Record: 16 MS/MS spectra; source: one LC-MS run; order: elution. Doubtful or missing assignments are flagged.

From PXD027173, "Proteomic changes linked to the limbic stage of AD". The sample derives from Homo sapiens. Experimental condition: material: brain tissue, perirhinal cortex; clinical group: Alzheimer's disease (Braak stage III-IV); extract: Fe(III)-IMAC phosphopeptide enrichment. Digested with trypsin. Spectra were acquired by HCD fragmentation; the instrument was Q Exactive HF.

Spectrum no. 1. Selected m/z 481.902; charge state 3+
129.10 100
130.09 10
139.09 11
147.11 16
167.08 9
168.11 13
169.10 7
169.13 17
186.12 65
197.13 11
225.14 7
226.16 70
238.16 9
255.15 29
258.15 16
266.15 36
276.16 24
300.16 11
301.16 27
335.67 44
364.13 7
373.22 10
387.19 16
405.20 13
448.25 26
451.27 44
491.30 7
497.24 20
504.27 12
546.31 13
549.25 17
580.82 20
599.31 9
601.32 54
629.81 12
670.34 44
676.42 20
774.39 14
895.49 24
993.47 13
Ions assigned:
- 129.10: y1-H2O+
- 601.32: b5+
- 335.67: b6-H3PO4++
- 670.34: b6-H3PO4+
- 266.15: y4-NH3++
- 301.16: b5++
- 258.15: b2+
- 387.19: b3+
- 147.11: y1+
- 130.09: y1-NH3+
Peptide candidates:
* KEETIS(ph)QC(cam)LKK, fairly confident, 90%
Explained intensity: 39%
Taxon: Homo sapiens
Measured neutral mass: 1442.684 Da

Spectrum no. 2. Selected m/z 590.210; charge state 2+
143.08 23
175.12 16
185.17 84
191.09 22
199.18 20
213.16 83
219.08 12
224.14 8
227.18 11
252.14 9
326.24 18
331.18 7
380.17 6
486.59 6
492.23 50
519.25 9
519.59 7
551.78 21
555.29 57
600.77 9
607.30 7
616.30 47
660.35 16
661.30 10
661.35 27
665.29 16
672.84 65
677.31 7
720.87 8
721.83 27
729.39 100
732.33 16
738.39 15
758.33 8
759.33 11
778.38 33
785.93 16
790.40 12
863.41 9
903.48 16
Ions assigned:
- 175.12: y1+
- 732.33: y6+
- 661.30: y5+
Peptide candidates:
* S(ph)T(ph)VASMMHR, fairly confident, 90%
Explained intensity: 4%
Measured neutral mass: 1178.405 Da

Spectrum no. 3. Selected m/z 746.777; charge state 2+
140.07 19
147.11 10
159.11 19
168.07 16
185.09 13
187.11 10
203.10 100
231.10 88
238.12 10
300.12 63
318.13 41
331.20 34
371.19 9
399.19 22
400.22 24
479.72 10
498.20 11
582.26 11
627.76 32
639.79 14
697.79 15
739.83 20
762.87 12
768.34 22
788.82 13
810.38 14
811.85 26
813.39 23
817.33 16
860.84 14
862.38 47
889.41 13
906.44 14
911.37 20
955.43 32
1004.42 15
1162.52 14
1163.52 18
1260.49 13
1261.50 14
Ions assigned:
- 627.76: y10++
- 697.79: precursor-H3PO4++
- 889.41: y7+
- 479.72: y8-H3PO4++
- 238.12: b3-H3PO4+
- 147.11: y1+
Peptide candidates:
* S(ph)APTS(ph)PC(cam)DQEIK, fairly confident, 85%
Explained intensity: 10%
Taxon: Homo sapiens
Measured neutral mass: 1491.539 Da

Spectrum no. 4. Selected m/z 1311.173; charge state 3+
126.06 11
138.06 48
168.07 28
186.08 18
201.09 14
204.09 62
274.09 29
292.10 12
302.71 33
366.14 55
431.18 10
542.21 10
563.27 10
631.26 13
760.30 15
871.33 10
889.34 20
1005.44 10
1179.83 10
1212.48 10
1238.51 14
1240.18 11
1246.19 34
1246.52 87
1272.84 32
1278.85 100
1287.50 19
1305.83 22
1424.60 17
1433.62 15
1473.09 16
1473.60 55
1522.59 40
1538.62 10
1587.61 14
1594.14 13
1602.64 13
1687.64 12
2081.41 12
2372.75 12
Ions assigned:
- 1473.60: y26-H3PO4++ isotope
- 889.34: b8+
- 1287.50: y33+++
- 1473.09: y26-H3PO4++
- 760.30: b7+
- 201.09: b2+
- 631.26: b6+
- 431.18: b4+
- 871.33: b8-H2O+
- 563.27: y5+
- 542.21: b5-H2O+
- 1005.44: y9+
Peptide candidates:
* AETEEAEEPEEDGEEHVC(cam)VS(ph)ASKHS(ph)PTEDEESAK, doubtful, 25%
* AETEEAEEPEEDGEEHVC(cam)VSAS(ph)KHS(ph)PTEDEESAK, doubtful, 25%
Measured neutral mass: 3930.497 Da

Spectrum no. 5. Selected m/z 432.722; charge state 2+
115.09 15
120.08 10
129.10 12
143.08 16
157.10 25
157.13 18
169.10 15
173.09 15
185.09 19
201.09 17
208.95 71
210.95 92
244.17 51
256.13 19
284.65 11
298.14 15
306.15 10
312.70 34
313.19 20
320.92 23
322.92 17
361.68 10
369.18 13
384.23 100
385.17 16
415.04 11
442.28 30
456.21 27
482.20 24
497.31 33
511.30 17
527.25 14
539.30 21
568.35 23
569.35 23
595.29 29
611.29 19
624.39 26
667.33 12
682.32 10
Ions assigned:
- 312.70: y6-H3PO4++
- 442.28: y4+
- 624.39: y6-H3PO4+
- 511.30: y5-H3PO4+
- 143.08: b2+
- 115.09: a2+
- 361.68: y6++
Peptide candidates:
* AALS(ph)PLGR, fairly confident, 90%
Explained intensity: 15%
Measured neutral mass: 863.429 Da

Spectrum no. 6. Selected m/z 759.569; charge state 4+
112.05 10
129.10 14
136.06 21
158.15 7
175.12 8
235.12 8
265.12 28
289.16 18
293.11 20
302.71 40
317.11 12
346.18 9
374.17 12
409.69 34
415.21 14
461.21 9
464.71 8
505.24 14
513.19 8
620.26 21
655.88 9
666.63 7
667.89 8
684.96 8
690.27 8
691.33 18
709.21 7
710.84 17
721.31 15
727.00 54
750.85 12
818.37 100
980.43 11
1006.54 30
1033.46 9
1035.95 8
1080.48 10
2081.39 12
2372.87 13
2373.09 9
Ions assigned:
- 818.37: y8+
- 409.69: y8++
- 265.12: a2+
- 620.26: y6+
- 293.11: b2+
- 289.16: y3+
- 721.31: y7+
- 505.24: y5+
- 317.11: int(SND)
- 374.17: b3-H2O+
- 980.43: y18-H3PO4++
- 461.21: b4-H2O+
- 1033.46: y10+
- 464.71: y9-H2O++
- 690.27: b6-H2O+
- 175.12: y1+
Peptide candidates:
* EYVSNDAAQS(ph)DDEEKLQSQPTDTDGGR, fairly confident, 85%
Explained intensity: 48%
Taxon: Homo sapiens
Measured neutral mass: 3034.247 Da

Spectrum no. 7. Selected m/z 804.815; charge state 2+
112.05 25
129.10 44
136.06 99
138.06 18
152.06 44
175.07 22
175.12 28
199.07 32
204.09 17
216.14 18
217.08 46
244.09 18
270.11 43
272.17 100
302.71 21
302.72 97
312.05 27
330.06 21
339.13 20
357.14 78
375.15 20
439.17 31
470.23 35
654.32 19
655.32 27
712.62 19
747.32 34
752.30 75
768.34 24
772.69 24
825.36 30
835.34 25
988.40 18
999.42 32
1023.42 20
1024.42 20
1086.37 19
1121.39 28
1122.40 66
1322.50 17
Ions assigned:
- 272.17: y2+
- 357.14: b4-H2O+
- 752.30: y6+
- 217.08: b2+
- 270.11: b3-H2O+
- 470.23: b5-H2O+
- 199.07: b2-H2O+
- 439.17: y3+
- 1121.39: y9+
- 175.12: y1+
- 835.34: y7-H3PO4+
- 375.15: b4+
- 1024.42: b10-H2O+ isotope
- 1023.42: b10-H2O+
- 654.32: y6-H3PO4+
Peptide candidates:
* DTASLSTT(ph)PSES(ph)PR, leaning, 75%
* DTASLS(ph)TTPSES(ph)PR, doubtful, 20%
Taxon: Homo sapiens
Measured neutral mass: 1607.615 Da

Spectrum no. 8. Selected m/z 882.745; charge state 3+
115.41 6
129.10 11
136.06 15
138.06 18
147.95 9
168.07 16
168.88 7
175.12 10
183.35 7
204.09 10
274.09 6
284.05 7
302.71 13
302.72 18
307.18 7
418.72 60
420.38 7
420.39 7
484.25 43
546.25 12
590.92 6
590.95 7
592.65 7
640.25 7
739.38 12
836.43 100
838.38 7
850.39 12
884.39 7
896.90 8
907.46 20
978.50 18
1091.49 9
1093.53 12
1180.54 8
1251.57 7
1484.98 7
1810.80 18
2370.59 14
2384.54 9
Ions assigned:
- 836.43: y8+
- 418.72: y8++
- 484.25: y4+
- 907.46: y9+
- 978.50: y10+
- 1810.80: b18+
- 850.39: b7+
- 546.25: b10-H2O++
- 739.38: y7+
- 1093.53: y11+
- 175.12: y1+
- 1091.49: b10-H2O+
- 896.90: b18-H2O++
- 1180.54: b11+
- 1251.57: b12+
- 640.25: b5+
Peptide candidates:
* SRSQT(ph)PLSTAAASSQDAAPPSAPPDR, tentative, 40%
* SRS(ph)QTPLSTAAASSQDAAPPSAPPDR, doubtful, 30%
* S(ph)RSQTPLSTAAASSQDAAPPSAPPDR, doubtful, 15%
Taxon: Homo sapiens
Measured neutral mass: 2645.213 Da

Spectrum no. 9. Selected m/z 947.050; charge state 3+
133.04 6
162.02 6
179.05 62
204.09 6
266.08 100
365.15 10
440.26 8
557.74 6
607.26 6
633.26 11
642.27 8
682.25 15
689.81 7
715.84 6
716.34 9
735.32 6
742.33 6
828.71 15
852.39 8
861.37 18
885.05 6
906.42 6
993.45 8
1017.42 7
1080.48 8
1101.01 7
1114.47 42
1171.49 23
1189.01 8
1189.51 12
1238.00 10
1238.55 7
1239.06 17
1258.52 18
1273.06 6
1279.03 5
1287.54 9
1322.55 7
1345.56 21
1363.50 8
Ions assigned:
- 266.08: y2+
- 179.05: y1+
- 1114.47: y10+
- 1171.49: y11+
- 1345.56: y13+
- 1258.52: y12+
- 1239.06: b24-H3PO4++ isotope
- 682.25: b12-H2O++
- 1189.51: b23-H3PO4++ isotope
- 365.15: y3+
- 1238.00: b23++
- 1287.54: b24++
- 1363.50: b12-H2O+
- 440.26: b4-H3PO4+
- 642.27: b12-H3PO4++
- 1189.01: b23-H3PO4++
- 1238.55: b24-H3PO4++
- 1017.42: y9+
- 1322.55: b25-NH3++
- 607.26: b5-H3PO4+
- 557.74: y10++
- 133.04: imm C(cam)
- 735.32: b6-H3PO4+
- 742.33: b14-H3PO4++
- 1279.03: b24-NH3++
Peptide candidates:
* S(ph)RTLS(ph)QSSESGTLSSGPPGHTMEVSC(cam), doubtful, 35%
* SRT(ph)LS(ph)QSSESGTLSSGPPGHTMEVSC(cam), doubtful, 35%
Measured neutral mass: 2838.128 Da

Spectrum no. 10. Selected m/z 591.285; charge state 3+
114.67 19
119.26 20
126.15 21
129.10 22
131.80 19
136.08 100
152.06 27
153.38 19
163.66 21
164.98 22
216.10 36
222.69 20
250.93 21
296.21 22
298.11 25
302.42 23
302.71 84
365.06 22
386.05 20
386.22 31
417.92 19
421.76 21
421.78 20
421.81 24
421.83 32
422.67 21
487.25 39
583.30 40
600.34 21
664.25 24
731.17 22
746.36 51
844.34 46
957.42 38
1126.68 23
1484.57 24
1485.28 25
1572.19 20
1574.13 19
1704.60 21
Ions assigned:
- 136.08: imm Y
- 746.36: y6-H3PO4+
- 844.34: y6+
- 583.30: y5-H3PO4+
- 487.25: b5+
- 957.42: y7+
- 386.22: y3+
- 664.25: y5-NH3+
- 422.67: y6++
- 600.34: b6+
Peptide candidates:
* SSQALLSQLYQS(ph)PNR, fairly confident, 90%
Explained intensity: 36%
Taxon: Homo sapiens
Measured neutral mass: 1770.833 Da

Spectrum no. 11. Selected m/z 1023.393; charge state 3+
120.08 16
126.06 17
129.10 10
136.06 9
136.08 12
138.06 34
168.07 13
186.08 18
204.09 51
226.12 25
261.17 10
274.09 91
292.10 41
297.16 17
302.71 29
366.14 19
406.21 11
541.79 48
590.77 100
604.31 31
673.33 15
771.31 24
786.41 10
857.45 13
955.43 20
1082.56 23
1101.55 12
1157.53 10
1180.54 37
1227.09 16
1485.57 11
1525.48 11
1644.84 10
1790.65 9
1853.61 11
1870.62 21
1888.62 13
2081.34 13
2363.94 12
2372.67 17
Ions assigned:
- 590.77: y11++
- 541.79: y11-H3PO4++
- 1180.54: y11+
- 604.31: y6+
- 226.12: int(PQ)
- 771.31: y7+
- 1082.56: y11-H3PO4+
- 1870.62: b15-H2O+
- 955.43: y9+
- 297.16: int(PQA)
- 120.08: imm F
- 673.33: y7-H3PO4+
- 1888.62: b15+
- 857.45: y9-H3PO4+
- 136.08: imm Y
- 406.21: y4+
- 1525.48: b12+
- 786.41: y8-H3PO4+
- 1790.65: b15-H3PO4+
Peptide candidates:
* ESYS(ph)DSMHSYEEFSEPQALS(ph)PTGSSR, doubtful, 25%
* ES(ph)YSDSMHSYEEFSEPQALS(ph)PTGSSR, doubtful, 25%
* ESY(ph)SDSMHSYEEFSEPQALS(ph)PTGSSR, doubtful, 10%
* ESYSDS(ph)MHSYEEFSEPQALS(ph)PTGSSR, doubtful, 10%
Measured neutral mass: 3067.157 Da

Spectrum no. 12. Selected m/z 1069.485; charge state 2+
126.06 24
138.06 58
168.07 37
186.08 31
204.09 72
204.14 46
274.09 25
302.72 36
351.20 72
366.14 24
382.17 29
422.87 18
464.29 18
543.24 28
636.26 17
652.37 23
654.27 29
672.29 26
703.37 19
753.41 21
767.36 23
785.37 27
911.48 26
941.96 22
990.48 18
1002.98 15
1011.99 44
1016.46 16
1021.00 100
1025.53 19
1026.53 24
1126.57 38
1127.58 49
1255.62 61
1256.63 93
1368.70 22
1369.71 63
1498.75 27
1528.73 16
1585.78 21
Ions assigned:
- 1256.63: y12+ isotope
- 351.20: y3+
- 1255.62: y12+
- 1127.58: y11+ isotope
- 204.14: y2+
- 1126.57: y11+
- 543.24: b6-H3PO4+
- 785.37: b8-H3PO4+
- 672.29: b7-H3PO4+
- 911.48: y9+
- 1026.53: y10+ isotope
- 652.37: y6+
- 1368.70: y13+
- 753.41: y7+
- 1025.53: y10+
- 464.29: y4+
Peptide candidates:
* GTLS(ph)DSEIETNSATSTIFGK, tentative, 60%
* GTLSDS(ph)EIETNSATSTIFGK, doubtful, 25%
* GT(ph)LSDSEIETNSATSTIFGK, doubtful, 10%
Taxon: Homo sapiens
Measured neutral mass: 2136.955 Da

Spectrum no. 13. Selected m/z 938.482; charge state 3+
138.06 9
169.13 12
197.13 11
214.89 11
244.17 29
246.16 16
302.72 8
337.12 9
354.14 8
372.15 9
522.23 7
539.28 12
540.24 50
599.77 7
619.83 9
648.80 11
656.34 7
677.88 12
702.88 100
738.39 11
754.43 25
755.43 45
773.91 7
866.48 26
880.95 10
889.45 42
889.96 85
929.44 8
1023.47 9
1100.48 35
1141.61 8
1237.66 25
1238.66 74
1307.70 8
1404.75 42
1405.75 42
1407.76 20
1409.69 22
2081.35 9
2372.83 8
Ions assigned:
- 702.88: y14++
- 1405.75: y14+ isotope
- 1404.75: y14+
- 1100.48: b11+
- 866.48: y8+
- 1409.69: b14+
- 246.16: y2+
- 539.28: int(PPSSGL)
- 648.80: b13++
- 1307.70: y13+
- 656.34: y6+
Peptide candidates:
* AALHS(ph)PVSEGAPVIPPSSGLPLPTPDAR, fairly confident, 85%
* AALHSPVS(ph)EGAPVIPPSSGLPLPTPDAR, doubtful, 5%
Explained intensity: 36%
Taxon: Homo sapiens
Measured neutral mass: 2812.424 Da

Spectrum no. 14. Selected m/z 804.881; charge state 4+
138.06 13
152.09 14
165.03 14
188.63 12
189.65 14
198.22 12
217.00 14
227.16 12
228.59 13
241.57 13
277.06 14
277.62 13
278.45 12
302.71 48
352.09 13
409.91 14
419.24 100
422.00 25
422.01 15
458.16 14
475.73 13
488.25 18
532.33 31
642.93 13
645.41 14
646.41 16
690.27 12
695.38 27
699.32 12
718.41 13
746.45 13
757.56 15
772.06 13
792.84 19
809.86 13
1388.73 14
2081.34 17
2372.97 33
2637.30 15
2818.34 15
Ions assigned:
- 419.24: y3+
- 532.33: y4+
- 695.38: b7+
- 458.16: int(NNND)
- 645.41: y5+
- 746.45: y6+
Peptide candidates:
* PGPTQTLS(ph)PNGENNNDIIQDNNGTIIPFR, tentative, 60%
Measured neutral mass: 3215.495 Da

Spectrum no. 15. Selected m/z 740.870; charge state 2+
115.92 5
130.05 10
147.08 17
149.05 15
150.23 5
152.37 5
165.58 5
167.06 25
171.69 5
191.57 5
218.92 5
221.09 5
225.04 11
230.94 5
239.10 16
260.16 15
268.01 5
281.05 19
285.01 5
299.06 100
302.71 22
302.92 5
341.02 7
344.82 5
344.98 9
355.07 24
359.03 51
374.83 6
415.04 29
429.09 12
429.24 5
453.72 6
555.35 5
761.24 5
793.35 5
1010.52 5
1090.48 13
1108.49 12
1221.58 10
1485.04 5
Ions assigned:
- 147.08: y1+
- 260.16: y2+
- 1090.48: b10-H2O+
- 1108.49: b10+
- 130.05: y1-NH3+
- 1221.58: b11+
- 453.72: b8++
- 1010.52: b10-H3PO4+
- 793.35: b7+
Peptide candidates:
* SAKPET(ph)VIDSLLQ, tentative, 55%
* S(ph)AKPETVIDSLLQ, doubtful, 35%
Taxon: Homo sapiens
Measured neutral mass: 1479.725 Da

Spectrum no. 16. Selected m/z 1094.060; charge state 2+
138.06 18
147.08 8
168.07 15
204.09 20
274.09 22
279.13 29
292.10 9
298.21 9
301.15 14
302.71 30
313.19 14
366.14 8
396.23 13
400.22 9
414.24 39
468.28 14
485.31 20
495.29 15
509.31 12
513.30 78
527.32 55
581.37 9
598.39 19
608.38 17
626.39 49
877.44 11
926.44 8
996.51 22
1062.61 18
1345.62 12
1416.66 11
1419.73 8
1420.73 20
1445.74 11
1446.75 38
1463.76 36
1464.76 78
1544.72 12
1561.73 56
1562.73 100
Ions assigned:
- 1562.73: y16+ isotope
- 513.30: b6+
- 1561.73: y16+
- 626.39: b7+
- 1463.76: y16-H3PO4+
- 485.31: a6+
- 598.39: a7+
- 608.38: b7-H2O+
- 495.29: b6-H2O+
- 313.19: int(GAAL)
- 301.15: int(TGAA)
- 1544.72: y16-NH3+
- 298.21: int(ALI)
- 400.22: b5+
- 147.08: y1+
Peptide candidates:
* VTGAALIPPPGGTSLTS(ph)LGQAAQ, doubtful, 35%
* VTGAALIPPPGGTS(ph)LTSLGQAAQ, doubtful, 10%
* VTGAALIPPPGGTSLT(ph)SLGQAAQ, doubtful, 5%
Measured neutral mass: 2186.105 Da